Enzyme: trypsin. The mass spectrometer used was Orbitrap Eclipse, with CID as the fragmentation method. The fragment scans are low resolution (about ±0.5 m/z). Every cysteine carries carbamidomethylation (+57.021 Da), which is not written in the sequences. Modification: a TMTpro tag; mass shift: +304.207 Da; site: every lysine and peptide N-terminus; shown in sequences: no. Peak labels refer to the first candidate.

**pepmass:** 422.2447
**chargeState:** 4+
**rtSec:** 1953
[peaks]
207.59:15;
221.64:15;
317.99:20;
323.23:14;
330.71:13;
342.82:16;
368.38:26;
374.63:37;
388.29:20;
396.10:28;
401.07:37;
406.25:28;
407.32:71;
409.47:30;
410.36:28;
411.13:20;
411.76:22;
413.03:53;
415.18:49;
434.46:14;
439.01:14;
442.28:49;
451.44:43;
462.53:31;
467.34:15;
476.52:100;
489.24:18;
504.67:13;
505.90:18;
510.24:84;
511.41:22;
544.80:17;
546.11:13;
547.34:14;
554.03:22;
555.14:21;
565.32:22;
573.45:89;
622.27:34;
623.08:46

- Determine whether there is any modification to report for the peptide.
  No.

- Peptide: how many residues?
  Number of residues: 10.

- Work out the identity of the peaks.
  y1+ 451.44 | y2+ 565.32 | y3+ 622.27 | y4++ 368.38 | y7++ 544.80 | y8++ 573.45 | y9++ 623.08 | b1+ 442.28 | b1++ 221.64 | b6++ 476.52 | b8+++ 374.63 | y2-H2O+ 547.34

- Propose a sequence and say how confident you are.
  HVGTDHLGNK - 99%

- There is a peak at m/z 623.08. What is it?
  The ion observed at m/z 623.08 is y9++. It represents the last 9 residues (VGTDHLGNK), charge 2+.